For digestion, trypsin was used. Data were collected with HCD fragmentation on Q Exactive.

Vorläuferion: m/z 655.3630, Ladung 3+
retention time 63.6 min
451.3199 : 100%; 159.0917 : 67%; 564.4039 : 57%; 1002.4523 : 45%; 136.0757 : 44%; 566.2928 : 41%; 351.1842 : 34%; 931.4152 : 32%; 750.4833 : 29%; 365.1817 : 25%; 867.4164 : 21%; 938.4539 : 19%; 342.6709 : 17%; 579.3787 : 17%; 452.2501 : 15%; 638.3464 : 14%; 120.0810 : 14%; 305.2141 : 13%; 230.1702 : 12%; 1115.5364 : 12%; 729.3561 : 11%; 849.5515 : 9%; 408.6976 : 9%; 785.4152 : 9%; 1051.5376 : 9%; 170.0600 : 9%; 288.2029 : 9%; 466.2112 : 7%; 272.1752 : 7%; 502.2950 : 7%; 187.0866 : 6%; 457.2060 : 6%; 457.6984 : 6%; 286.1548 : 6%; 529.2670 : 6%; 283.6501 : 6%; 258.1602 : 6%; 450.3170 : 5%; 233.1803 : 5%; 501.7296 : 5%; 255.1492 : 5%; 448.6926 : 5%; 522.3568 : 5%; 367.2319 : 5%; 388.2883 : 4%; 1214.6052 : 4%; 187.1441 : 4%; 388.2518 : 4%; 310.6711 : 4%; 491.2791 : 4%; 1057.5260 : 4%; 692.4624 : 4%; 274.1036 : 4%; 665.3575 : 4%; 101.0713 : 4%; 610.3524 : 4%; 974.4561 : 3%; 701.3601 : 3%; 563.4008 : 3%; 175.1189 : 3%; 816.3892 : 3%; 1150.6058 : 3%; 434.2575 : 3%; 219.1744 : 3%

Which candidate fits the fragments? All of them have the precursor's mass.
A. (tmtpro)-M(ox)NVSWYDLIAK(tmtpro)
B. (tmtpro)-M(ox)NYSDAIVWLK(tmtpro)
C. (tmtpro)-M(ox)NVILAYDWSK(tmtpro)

Answer: B

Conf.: 99%
Explained peaks: y1 451.3199, y2 564.4039, y3 750.4833, y4 849.5515, b1 452.2501, b2 566.2928, b3 729.3561, b4 816.3892, b5 931.4152, b6 1002.4523, b7 1115.5364, b8 1214.6052, y3-NH3++ 367.2319, b2-CH4SO 502.2950, b3-CH4SO 665.3575, b5-CH4SO 867.4164, b6-CH4SO 938.4539, b7-CH4SO 1051.5376, b8-CH4SO 1150.6058, a3 701.3601, a6 974.4561, VW-CO internal 258.1602, SDA internal 274.1036, VW internal 286.1548, Imm-Y 136.0757, Imm-W 159.0917, tag ion 305.2141